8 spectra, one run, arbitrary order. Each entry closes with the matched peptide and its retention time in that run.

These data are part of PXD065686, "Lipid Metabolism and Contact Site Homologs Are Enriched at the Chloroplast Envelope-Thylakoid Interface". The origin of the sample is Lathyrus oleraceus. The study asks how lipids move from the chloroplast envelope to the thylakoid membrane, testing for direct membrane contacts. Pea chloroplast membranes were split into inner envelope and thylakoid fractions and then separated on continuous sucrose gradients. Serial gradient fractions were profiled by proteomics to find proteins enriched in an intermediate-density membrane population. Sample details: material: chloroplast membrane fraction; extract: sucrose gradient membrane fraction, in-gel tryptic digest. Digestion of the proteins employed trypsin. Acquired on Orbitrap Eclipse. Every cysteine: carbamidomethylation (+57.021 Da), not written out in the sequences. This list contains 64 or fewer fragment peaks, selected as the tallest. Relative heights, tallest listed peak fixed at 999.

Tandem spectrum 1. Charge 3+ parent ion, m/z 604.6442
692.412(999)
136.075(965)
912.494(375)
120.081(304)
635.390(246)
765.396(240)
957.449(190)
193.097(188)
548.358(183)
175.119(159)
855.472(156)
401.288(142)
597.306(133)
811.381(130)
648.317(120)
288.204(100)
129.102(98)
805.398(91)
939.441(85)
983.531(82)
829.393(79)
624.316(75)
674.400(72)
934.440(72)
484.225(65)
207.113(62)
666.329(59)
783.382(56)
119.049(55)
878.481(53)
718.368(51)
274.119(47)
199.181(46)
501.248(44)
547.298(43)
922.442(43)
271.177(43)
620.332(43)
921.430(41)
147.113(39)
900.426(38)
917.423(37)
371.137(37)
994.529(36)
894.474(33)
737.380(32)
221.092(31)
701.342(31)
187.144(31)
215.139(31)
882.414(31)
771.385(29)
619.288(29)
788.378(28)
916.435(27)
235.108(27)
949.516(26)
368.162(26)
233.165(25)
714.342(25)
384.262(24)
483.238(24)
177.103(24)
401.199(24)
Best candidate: EGFKGFYAGYGSFLLR
How sure: 99%
Peak identities:
692.412(999) "y6"
136.075(965) "immonium Y"
912.494(375) "y8"
120.081(304) "immonium F"
635.390(246) "y5"
765.396(240) "unknown"
957.449(190) "b9"
193.097(188) "int. GY-CO"
548.358(183) "y4"
175.119(159) "y1"
855.472(156) "y7"
401.288(142) "y3"
597.306(133) "unknown"
811.381(130) "b7-H2O"
648.317(120) "b6-H2O"
288.204(100) "y2"
129.102(98) "unknown"
805.398(91) "unknown"
939.441(85) "b9-H2O"
983.531(82) "y9"
829.393(79) "b7"
624.316(75) "unknown"
674.400(72) "y6-H2O"
934.440(72) "unknown"
484.225(65) "unknown"
207.113(62) "int. YA-CO"
666.329(59) "b6"
783.382(56) "unknown"
119.049(55) "unknown"
878.481(53) "unknown"
718.368(51) "unknown"
274.119(47) "unknown"
199.181(46) "unknown"
501.248(44) "b5-H2O"
547.298(43) "unknown"
922.442(43) "unknown"
271.177(43) "y2-NH3"
620.332(43) "unknown"
921.430(41) "unknown"
147.113(39) "unknown"
900.426(38) "b8"
917.423(37) "unknown"
371.137(37) "unknown"
994.529(36) "unknown"
894.474(33) "unknown"
737.380(32) "unknown"
221.092(31) "int. GY"
701.342(31) "unknown"
187.144(31) "unknown"
215.139(31) "unknown"
882.414(31) "b8-H2O"
771.385(29) "unknown"
619.288(29) "unknown"
788.378(28) "unknown"
916.435(27) "unknown"
235.108(27) "int. YA"
949.516(26) "unknown"
368.162(26) "int. GFY"
233.165(25) "unknown"
714.342(25) "unknown"
384.262(24) "y3-NH3"
483.238(24) "unknown"
177.103(24) "unknown"
401.199(24) "unknown"
RT: 90.9 min

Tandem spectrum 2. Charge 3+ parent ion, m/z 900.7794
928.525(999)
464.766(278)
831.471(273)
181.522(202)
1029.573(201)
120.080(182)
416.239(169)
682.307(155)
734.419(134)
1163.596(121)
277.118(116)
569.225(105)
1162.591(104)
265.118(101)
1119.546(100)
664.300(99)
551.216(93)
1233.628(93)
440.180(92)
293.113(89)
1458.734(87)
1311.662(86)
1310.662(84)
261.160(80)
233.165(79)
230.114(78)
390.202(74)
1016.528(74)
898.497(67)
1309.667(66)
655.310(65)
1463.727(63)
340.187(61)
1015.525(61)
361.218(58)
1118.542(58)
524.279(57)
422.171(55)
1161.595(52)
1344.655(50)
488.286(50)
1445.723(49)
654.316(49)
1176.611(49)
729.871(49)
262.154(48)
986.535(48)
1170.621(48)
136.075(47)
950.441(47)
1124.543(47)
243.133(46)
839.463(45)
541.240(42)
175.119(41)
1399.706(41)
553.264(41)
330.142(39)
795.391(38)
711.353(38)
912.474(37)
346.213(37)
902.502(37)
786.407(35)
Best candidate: EYFELIGSQGITEGM[+15.9949]TPPPLYVSR
How sure: 99%
Peak identities:
928.525(999) "y8"
464.766(278) "y8++"
831.471(273) "y7"
181.522(202) "unknown"
1029.573(201) "y9"
120.080(182) "immonium F"
416.239(169) "y7++"
682.307(155) "b5"
734.419(134) "y6"
1163.596(121) "unknown"
277.118(116) "int. FE"
569.225(105) "b4"
1162.591(104) "unknown"
265.118(101) "a2"
1119.546(100) "unknown"
664.300(99) "b5-H2O"
551.216(93) "b4-H2O"
1233.628(93) "y11"
440.180(92) "b3"
293.113(89) "b2"
1458.734(87) "unknown"
1311.662(86) "unknown"
1310.662(84) "unknown"
261.160(80) "unknown"
233.165(79) "unknown"
230.114(78) "unknown"
390.202(74) "int. FEL"
1016.528(74) "unknown"
898.497(67) "unknown"
1309.667(66) "unknown"
655.310(65) "unknown"
1463.727(63) "y13"
340.187(61) "unknown"
1015.525(61) "unknown"
361.218(58) "y3"
1118.542(58) "unknown"
524.279(57) "y4"
422.171(55) "b3-H2O"
1161.595(52) "unknown"
1344.655(50) "y12-H2O"
488.286(50) "unknown"
1445.723(49) "unknown"
654.316(49) "a5"
1176.611(49) "y10"
729.871(49) "unknown"
262.154(48) "y2"
986.535(48) "unknown"
1170.621(48) "unknown"
136.075(47) "immonium Y"
950.441(47) "unknown"
1124.543(47) "unknown"
243.133(46) "int. EL"
839.463(45) "unknown"
541.240(42) "unknown"
175.119(41) "y1"
1399.706(41) "unknown"
553.264(41) "int. YFEL"
330.142(39) "int. GSQG"
795.391(38) "b6"
711.353(38) "unknown"
912.474(37) "unknown"
346.213(37) "unknown"
902.502(37) "unknown"
786.407(35) "unknown"
RT: 97.7 min

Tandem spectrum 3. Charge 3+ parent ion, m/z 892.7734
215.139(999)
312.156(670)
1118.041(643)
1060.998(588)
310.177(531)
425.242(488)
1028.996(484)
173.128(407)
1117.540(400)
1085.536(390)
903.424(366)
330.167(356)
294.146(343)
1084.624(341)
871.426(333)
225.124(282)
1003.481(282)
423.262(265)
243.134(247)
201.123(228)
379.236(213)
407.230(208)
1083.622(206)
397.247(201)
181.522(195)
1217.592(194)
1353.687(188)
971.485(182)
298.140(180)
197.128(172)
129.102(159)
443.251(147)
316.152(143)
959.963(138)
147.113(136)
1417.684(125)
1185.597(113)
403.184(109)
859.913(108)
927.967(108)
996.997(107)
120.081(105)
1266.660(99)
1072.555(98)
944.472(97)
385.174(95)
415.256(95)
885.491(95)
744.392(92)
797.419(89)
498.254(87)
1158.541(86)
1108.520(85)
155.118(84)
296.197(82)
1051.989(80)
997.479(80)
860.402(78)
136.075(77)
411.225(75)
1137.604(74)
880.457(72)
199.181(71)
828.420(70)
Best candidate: ELSIIDSISSDVSEEKM[+15.9949]M[+15.9949]NIIYK
How sure: 99%
Peak identities:
215.139(999) "a2"
312.156(670) "b3-H2O"
1118.041(643) "y19++ M+1"
1060.998(588) "y18++"
310.177(531) "y2"
425.242(488) "b4-H2O"
1028.996(484) "y18-CH4SO++"
173.128(407) "int. LS-CO"
1117.540(400) "y19++"
1085.536(390) "y19-CH4SO++"
903.424(366) "y15++"
330.167(356) "b3"
294.146(343) "unknown"
1084.624(341) "unknown"
871.426(333) "y15-CH4SO++"
225.124(282) "b2-H2O"
1003.481(282) "y17++"
423.262(265) "y3"
243.134(247) "b2"
201.123(228) "int. LS"
379.236(213) "unknown"
407.230(208) "unknown"
1083.622(206) "unknown"
397.247(201) "unknown"
181.522(195) "unknown"
1217.592(194) "y21++"
1353.687(188) "unknown"
971.485(182) "y17-CH4SO++"
298.140(180) "int. IDS-H2O"
197.128(172) "unknown"
129.102(159) "y1-H2O"
443.251(147) "b4"
316.152(143) "int. IDS"
959.963(138) "y16++"
147.113(136) "y1"
1417.684(125) "y11"
1185.597(113) "y21-CH4SO++"
403.184(109) "int. DSIS"
859.913(108) "y14++"
927.967(108) "y16-CH4SO++"
996.997(107) "unknown"
120.081(105) "unknown"
1266.660(99) "unknown"
1072.555(98) "y8"
944.472(97) "y7"
385.174(95) "unknown"
415.256(95) "a4"
885.491(95) "unknown"
744.392(92) "unknown"
797.419(89) "y6"
498.254(87) "unknown"
1158.541(86) "unknown"
1108.520(85) "y19-H2O++"
155.118(84) "unknown"
296.197(82) "unknown"
1051.989(80) "y18-H2O++"
997.479(80) "unknown"
860.402(78) "unknown"
136.075(77) "immonium Y"
411.225(75) "unknown"
1137.604(74) "y9-CH4SO"
880.457(72) "y7-CH4SO"
199.181(71) "unknown"
828.420(70) "unknown"
RT: 91.2 min

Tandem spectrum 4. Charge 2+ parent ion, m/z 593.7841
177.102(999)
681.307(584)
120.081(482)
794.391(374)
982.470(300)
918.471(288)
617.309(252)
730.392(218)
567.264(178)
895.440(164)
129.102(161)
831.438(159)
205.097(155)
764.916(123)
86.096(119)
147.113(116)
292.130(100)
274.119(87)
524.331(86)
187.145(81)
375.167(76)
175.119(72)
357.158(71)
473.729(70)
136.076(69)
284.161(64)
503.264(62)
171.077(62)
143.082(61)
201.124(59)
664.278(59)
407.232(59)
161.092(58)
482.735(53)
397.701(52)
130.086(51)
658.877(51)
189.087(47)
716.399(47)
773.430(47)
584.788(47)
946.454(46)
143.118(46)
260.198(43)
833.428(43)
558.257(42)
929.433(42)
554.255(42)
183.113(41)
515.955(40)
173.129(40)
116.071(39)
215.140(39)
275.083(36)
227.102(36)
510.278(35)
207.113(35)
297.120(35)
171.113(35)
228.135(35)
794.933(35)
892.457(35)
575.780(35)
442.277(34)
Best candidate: GFSTLNCM[+15.9949]LK
How sure: 99%
Peak identities:
177.102(999) "a2"
681.307(584) "y5"
120.081(482) "immonium F"
794.391(374) "y6"
982.470(300) "y8"
918.471(288) "y8-CH4SO"
617.309(252) "y5-CH4SO"
730.392(218) "y6-CH4SO"
567.264(178) "y4"
895.440(164) "y7"
129.102(161) "y1-H2O"
831.438(159) "y7-CH4SO"
205.097(155) "b2"
764.916(123) "unknown"
86.096(119) "immonium L/I"
147.113(116) "y1"
292.130(100) "b3"
274.119(87) "b3-H2O"
524.331(86) "unknown"
187.145(81) "int. TL-CO"
375.167(76) "b4-H2O"
175.119(72) "unknown"
357.158(71) "unknown"
473.729(70) "unknown"
136.076(69) "unknown"
284.161(64) "unknown"
503.264(62) "y4-CH4SO"
171.077(62) "int. ST-H2O"
143.082(61) "unknown"
201.124(59) "unknown"
664.278(59) "y5-NH3"
407.232(59) "y3"
161.092(58) "int. ST-CO"
482.735(53) "y8-H2O++"
397.701(52) "y6++"
130.086(51) "y1-NH3"
658.877(51) "unknown"
189.087(47) "int. ST"
716.399(47) "unknown"
773.430(47) "unknown"
584.788(47) "unknown"
946.454(46) "unknown"
143.118(46) "unknown"
260.198(43) "y2"
833.428(43) "unknown"
558.257(42) "unknown"
929.433(42) "unknown"
554.255(42) "unknown"
183.113(41) "unknown"
515.955(40) "unknown"
173.129(40) "unknown"
116.071(39) "unknown"
215.140(39) "int. TL"
275.083(36) "int. NC"
227.102(36) "unknown"
510.278(35) "unknown"
207.113(35) "unknown"
297.120(35) "unknown"
171.113(35) "unknown"
228.135(35) "int. LN"
794.933(35) "unknown"
892.457(35) "unknown"
575.780(35) "unknown"
442.277(34) "unknown"
RT: 45.2 min

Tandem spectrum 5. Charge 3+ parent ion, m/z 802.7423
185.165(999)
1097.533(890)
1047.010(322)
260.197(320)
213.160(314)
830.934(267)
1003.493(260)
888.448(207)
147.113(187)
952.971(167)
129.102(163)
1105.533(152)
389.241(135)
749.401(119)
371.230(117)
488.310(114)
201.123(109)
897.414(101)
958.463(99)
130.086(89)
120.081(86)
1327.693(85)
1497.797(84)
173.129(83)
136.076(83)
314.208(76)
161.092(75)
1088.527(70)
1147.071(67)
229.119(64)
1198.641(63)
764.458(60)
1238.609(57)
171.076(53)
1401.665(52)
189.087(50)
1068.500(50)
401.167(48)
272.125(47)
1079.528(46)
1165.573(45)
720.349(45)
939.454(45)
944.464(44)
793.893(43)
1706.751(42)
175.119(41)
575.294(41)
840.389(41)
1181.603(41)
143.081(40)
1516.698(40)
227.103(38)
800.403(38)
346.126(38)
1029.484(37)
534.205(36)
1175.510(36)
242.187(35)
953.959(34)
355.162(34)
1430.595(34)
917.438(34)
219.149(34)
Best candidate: LVTSTEDYGIEYRDYIVELK
How sure: 99%
Peak identities:
185.165(999) "a2"
1097.533(890) "y18++"
1047.010(322) "y17++"
260.197(320) "y2"
213.160(314) "b2"
830.934(267) "y13++"
1003.493(260) "y16++"
888.448(207) "y14++"
147.113(187) "y1"
952.971(167) "y15++"
129.102(163) "y1-H2O"
1105.533(152) "unknown"
389.241(135) "y3"
749.401(119) "y12++"
371.230(117) "y3-H2O"
488.310(114) "y4"
201.123(109) "int. VT"
897.414(101) "unknown"
958.463(99) "unknown"
130.086(89) "y1-NH3"
120.081(86) "unknown"
1327.693(85) "y10"
1497.797(84) "y12"
173.129(83) "int. VT-CO"
136.076(83) "immonium Y"
314.208(76) "b3"
161.092(75) "int. TS-CO"
1088.527(70) "y18-H2O++"
1147.071(67) "y19++"
229.119(64) "int. VE"
1198.641(63) "y9"
764.458(60) "y6"
1238.609(57) "unknown"
171.076(53) "int. TS-H2O"
1401.665(52) "unknown"
189.087(50) "int. TS"
1068.500(50) "unknown"
401.167(48) "unknown"
272.125(47) "unknown"
1079.528(46) "b10"
1165.573(45) "unknown"
720.349(45) "unknown"
939.454(45) "unknown"
944.464(44) "y15-NH3++"
793.893(43) "unknown"
1706.751(42) "unknown"
175.119(41) "unknown"
575.294(41) "unknown"
840.389(41) "unknown"
1181.603(41) "unknown"
143.081(40) "unknown"
1516.698(40) "unknown"
227.103(38) "unknown"
800.403(38) "unknown"
346.126(38) "int. TED"
1029.484(37) "unknown"
534.205(36) "unknown"
1175.510(36) "unknown"
242.187(35) "y2-H2O"
953.959(34) "unknown"
355.162(34) "unknown"
1430.595(34) "unknown"
917.438(34) "unknown"
219.149(34) "unknown"
RT: 85.6 min

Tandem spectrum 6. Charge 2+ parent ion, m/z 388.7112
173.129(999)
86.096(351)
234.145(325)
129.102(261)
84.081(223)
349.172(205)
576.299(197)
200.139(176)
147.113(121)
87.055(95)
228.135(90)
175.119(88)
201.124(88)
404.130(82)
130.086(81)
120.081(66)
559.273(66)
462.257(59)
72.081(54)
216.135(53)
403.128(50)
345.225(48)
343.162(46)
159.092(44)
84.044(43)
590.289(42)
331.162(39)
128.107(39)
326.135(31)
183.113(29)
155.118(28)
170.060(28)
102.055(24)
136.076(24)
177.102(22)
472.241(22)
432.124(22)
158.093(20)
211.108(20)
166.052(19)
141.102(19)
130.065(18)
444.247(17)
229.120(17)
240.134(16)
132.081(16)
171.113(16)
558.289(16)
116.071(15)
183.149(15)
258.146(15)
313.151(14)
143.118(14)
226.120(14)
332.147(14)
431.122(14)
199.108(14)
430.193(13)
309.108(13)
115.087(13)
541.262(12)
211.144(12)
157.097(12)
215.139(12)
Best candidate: SLNIDSK
How sure: 99%
Peak identities:
173.129(999) "a2"
86.096(351) "immonium L/I"
234.145(325) "y2"
129.102(261) "y1-H2O"
84.081(223) "immonium K-NH3"
349.172(205) "y3"
576.299(197) "y5"
200.139(176) "int. LN-CO"
147.113(121) "y1"
87.055(95) "immonium N"
228.135(90) "int. LN"
175.119(88) "unknown"
201.124(88) "b2"
404.130(82) "unknown"
130.086(81) "y1-NH3"
120.081(66) "unknown"
559.273(66) "y5-NH3"
462.257(59) "y4"
72.081(54) "unknown"
216.135(53) "y2-H2O"
403.128(50) "unknown"
345.225(48) "unknown"
343.162(46) "int. NID"
159.092(44) "unknown"
84.044(43) "unknown"
590.289(42) "unknown"
331.162(39) "y3-H2O"
128.107(39) "unknown"
326.135(31) "unknown"
183.113(29) "b2-H2O"
155.118(28) "unknown"
170.060(28) "unknown"
102.055(24) "unknown"
136.076(24) "unknown"
177.102(22) "unknown"
472.241(22) "unknown"
432.124(22) "unknown"
158.093(20) "unknown"
211.108(20) "unknown"
166.052(19) "unknown"
141.102(19) "unknown"
130.065(18) "unknown"
444.247(17) "y4-H2O"
229.120(17) "int. ID"
240.134(16) "unknown"
132.081(16) "unknown"
171.113(16) "unknown"
558.289(16) "y5-H2O"
116.071(15) "unknown"
183.149(15) "unknown"
258.146(15) "unknown"
313.151(14) "unknown"
143.118(14) "unknown"
226.120(14) "unknown"
332.147(14) "y3-NH3"
431.122(14) "unknown"
199.108(14) "unknown"
430.193(13) "int. NIDS"
309.108(13) "unknown"
115.087(13) "unknown"
541.262(12) "unknown"
211.144(12) "unknown"
157.097(12) "unknown"
215.139(12) "unknown"
RT: 17.1 min

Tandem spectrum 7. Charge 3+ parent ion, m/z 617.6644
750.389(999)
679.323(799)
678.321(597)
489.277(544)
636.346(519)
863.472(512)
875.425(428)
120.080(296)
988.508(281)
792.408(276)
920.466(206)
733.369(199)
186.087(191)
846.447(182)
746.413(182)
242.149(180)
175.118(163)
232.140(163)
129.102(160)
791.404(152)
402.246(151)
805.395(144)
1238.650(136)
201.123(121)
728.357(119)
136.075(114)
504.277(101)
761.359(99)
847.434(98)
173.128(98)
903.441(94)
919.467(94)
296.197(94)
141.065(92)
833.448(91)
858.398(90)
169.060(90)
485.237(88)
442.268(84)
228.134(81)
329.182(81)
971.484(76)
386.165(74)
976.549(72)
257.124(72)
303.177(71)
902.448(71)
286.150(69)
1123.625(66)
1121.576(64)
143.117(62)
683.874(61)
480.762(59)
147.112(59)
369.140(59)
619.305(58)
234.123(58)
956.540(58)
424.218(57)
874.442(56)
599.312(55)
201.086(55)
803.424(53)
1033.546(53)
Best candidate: ANAEVKDFILNFSVQR
How sure: 99%
Peak identities:
750.389(999) "y6"
679.323(799) "unknown"
678.321(597) "unknown"
489.277(544) "y4"
636.346(519) "y5"
863.472(512) "y7"
875.425(428) "b8"
120.080(296) "immonium F"
988.508(281) "b9"
792.408(276) "unknown"
920.466(206) "unknown"
733.369(199) "unknown"
186.087(191) "b2"
846.447(182) "y7-NH3"
746.413(182) "unknown"
242.149(180) "unknown"
175.118(163) "y1"
232.140(163) "unknown"
129.102(160) "unknown"
791.404(152) "unknown"
402.246(151) "y3"
805.395(144) "unknown"
1238.650(136) "y10"
201.123(121) "unknown"
728.357(119) "b7"
136.075(114) "unknown"
504.277(101) "int. KDFI"
761.359(99) "unknown"
847.434(98) "a8"
173.128(98) "unknown"
903.441(94) "unknown"
919.467(94) "unknown"
296.197(94) "unknown"
141.065(92) "unknown"
833.448(91) "y14++"
858.398(90) "b8-NH3"
169.060(90) "b2-NH3"
485.237(88) "b5"
442.268(84) "unknown"
228.134(81) "int. LN"
329.182(81) "unknown"
971.484(76) "b9-NH3"
386.165(74) "b4"
976.549(72) "y8"
257.124(72) "b3"
303.177(71) "y2"
902.448(71) "unknown"
286.150(69) "y2-NH3"
1123.625(66) "y9"
1121.576(64) "unknown"
143.117(62) "unknown"
683.874(61) "y11++"
480.762(59) "unknown"
147.112(59) "unknown"
369.140(59) "b4-NH3"
619.305(58) "unknown"
234.123(58) "unknown"
956.540(58) "unknown"
424.218(57) "unknown"
874.442(56) "unknown"
599.312(55) "b11-H2O++"
201.086(55) "int. AE"
803.424(53) "unknown"
1033.546(53) "unknown"
Probably mixed in: LSIQLPSFDGR, 2+, precursor 616.84. Ions: b2 201.123, y2 232.140, b4 442.268, y6 678.321, y7 791.404, y8 919.467
RT: 84.6 min

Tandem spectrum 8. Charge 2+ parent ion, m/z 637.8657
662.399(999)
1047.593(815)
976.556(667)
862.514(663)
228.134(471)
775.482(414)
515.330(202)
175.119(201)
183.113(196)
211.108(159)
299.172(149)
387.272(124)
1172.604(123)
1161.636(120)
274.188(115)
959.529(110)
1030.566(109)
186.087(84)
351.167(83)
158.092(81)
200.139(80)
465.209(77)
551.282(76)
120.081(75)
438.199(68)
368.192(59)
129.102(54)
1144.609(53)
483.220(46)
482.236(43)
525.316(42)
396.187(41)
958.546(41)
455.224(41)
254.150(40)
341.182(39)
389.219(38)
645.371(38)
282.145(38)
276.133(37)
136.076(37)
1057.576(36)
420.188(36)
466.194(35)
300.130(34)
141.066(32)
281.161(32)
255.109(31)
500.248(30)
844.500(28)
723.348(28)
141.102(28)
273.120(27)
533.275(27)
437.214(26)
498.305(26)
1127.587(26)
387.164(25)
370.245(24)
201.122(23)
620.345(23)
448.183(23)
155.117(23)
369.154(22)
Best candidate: LNANSIFQLVR
How sure: 99%
Peak identities:
662.399(999) "y5"
1047.593(815) "y9"
976.556(667) "y8"
862.514(663) "y7"
228.134(471) "b2"
775.482(414) "y6"
515.330(202) "y4"
175.119(201) "y1"
183.113(196) "int. SI-H2O"
211.108(159) "b2-NH3"
299.172(149) "b3"
387.272(124) "y3"
1172.604(123) "unknown"
1161.636(120) "y10"
274.188(115) "y2"
959.529(110) "y8-NH3"
1030.566(109) "y9-NH3"
186.087(84) "int. NA"
351.167(83) "unknown"
158.092(81) "y1-NH3"
200.139(80) "a2"
465.209(77) "unknown"
551.282(76) "unknown"
120.081(75) "immonium F"
438.199(68) "unknown"
368.192(59) "unknown"
129.102(54) "unknown"
1144.609(53) "y10-NH3"
483.220(46) "b5-NH3"
482.236(43) "b5-H2O"
525.316(42) "unknown"
396.187(41) "b4-NH3"
958.546(41) "y8-H2O"
455.224(41) "unknown"
254.150(40) "unknown"
341.182(39) "unknown"
389.219(38) "int. IFQ"
645.371(38) "y5-NH3"
282.145(38) "b3-NH3"
276.133(37) "int. FQ"
136.076(37) "unknown"
1057.576(36) "unknown"
420.188(36) "unknown"
466.194(35) "unknown"
300.130(34) "int. NAN"
141.066(32) "unknown"
281.161(32) "b3-H2O"
255.109(31) "int. ANS-H2O"
500.248(30) "b5"
844.500(28) "y7-H2O"
723.348(28) "unknown"
141.102(28) "unknown"
273.120(27) "int. ANS"
533.275(27) "unknown"
437.214(26) "unknown"
498.305(26) "y4-NH3"
1127.587(26) "unknown"
387.164(25) "int. NANS"
370.245(24) "y3-NH3"
201.122(23) "int. SI"
620.345(23) "unknown"
448.183(23) "unknown"
155.117(23) "unknown"
369.154(22) "unknown"
RT: 88.6 min